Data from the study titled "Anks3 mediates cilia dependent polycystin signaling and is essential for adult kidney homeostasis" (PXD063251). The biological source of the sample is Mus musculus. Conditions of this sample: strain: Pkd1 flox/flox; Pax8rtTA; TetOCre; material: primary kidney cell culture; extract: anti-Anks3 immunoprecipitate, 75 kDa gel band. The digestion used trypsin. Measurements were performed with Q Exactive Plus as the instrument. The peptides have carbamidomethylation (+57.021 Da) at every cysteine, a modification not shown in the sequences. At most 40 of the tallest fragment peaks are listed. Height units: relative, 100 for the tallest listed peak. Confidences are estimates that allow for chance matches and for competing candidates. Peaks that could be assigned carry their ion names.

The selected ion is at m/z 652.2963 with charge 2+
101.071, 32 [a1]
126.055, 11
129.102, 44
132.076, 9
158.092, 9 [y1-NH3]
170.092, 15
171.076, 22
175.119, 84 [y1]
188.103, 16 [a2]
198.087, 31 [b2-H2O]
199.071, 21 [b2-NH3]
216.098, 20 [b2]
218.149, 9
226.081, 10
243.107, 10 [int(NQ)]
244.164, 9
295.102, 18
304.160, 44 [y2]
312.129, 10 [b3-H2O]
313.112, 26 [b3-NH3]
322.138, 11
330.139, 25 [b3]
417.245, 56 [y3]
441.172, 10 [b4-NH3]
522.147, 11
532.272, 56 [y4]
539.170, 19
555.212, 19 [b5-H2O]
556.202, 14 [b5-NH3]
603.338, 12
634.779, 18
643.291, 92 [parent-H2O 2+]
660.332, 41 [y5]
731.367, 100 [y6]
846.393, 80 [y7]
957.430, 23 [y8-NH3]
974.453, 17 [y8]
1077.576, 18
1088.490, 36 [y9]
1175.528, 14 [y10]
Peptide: QSNQDAQDIER
ID confidence: 99%
Other candidates: none
Calculated mass: 1302.5800 Da; Source protein: Tyrosine-protein phosphatase non-receptor type 13 (Ptpn13, Q64512); Position in protein: 868-878; Taxon: Mus musculus; Order taken from the database: none